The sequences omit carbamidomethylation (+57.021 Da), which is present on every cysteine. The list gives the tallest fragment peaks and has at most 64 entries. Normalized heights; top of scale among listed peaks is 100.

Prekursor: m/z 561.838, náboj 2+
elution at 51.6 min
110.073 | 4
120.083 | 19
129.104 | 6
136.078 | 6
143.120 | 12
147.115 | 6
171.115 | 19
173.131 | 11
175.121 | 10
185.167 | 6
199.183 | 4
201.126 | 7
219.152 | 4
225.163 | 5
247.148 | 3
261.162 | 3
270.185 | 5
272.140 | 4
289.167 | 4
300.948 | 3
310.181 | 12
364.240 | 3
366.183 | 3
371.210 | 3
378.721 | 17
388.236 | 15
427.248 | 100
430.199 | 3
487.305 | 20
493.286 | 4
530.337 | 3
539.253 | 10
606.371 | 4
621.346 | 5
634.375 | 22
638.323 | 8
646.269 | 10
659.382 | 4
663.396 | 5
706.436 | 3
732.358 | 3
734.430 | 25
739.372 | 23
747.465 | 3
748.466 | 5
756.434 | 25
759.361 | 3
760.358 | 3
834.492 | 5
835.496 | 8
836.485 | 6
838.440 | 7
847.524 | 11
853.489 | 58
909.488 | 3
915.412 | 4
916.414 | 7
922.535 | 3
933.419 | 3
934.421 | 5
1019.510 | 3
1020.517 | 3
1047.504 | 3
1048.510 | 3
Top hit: GLVPPEELIR [secure, 99%]
Mods: none
Chemical formula: C51H87N13O15
Matched intensity: 41%
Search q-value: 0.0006
Protein: HPr kinase/phosphorylase (hprK, A0AAW9JVU7)
Organism: Carnobacterium maltaromaticum
Matched peaks:
110.073 | 4 = none
120.083 | 19 = none
129.104 | 6 = none
136.078 | 6 = none
143.120 | 12 = a2
147.115 | 6 = none
171.115 | 19 = b2
173.131 | 11 = none
175.121 | 10 = y1
185.167 | 6 = none
199.183 | 4 = none
201.126 | 7 = none
219.152 | 4 = none
225.163 | 5 = none
247.148 | 3 = none
261.162 | 3 = none
270.185 | 5 = b3
272.140 | 4 = none
289.167 | 4 = none
300.948 | 3 = none
310.181 | 12 = none
364.240 | 3 = none
366.183 | 3 = none
371.210 | 3 = none
378.721 | 17 = y6 2+
388.236 | 15 = none
427.248 | 100 = y7 2+
430.199 | 3 = none
487.305 | 20 = none
493.286 | 4 = none
530.337 | 3 = y4
539.253 | 10 = none
606.371 | 4 = none
621.346 | 5 = none
634.375 | 22 = none
638.323 | 8 = none
646.269 | 10 = none
659.382 | 4 = y5
663.396 | 5 = none
706.436 | 3 = none
732.358 | 3 = none
734.430 | 25 = none
739.372 | 23 = none
747.465 | 3 = none
748.466 | 5 = none
756.434 | 25 = y6
759.361 | 3 = none
760.358 | 3 = none
834.492 | 5 = none
835.496 | 8 = none
836.485 | 6 = none
838.440 | 7 = none
847.524 | 11 = none
853.489 | 58 = y7
909.488 | 3 = none
915.412 | 4 = none
916.414 | 7 = none
922.535 | 3 = none
933.419 | 3 = none
934.421 | 5 = none
1019.510 | 3 = none
1020.517 | 3 = none
1047.504 | 3 = none
1048.510 | 3 = none
Likely also present: LLHELGALVTVNDYK, 3+, precursor 562.32. Ions: 147.12 is y1 | 310.18 is y2 | 364.24 is b3 | 493.29 is b4 | 539.25 is y4 | 606.37 is b5 | 638.32 is y5 | 663.40 is b6 | 734.43 is b7 | 739.37 is y6 | 838.44 is y7

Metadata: The protease used was trypsin. Recorded with HCD fragmentation (instrument: Q Exactive HF-X).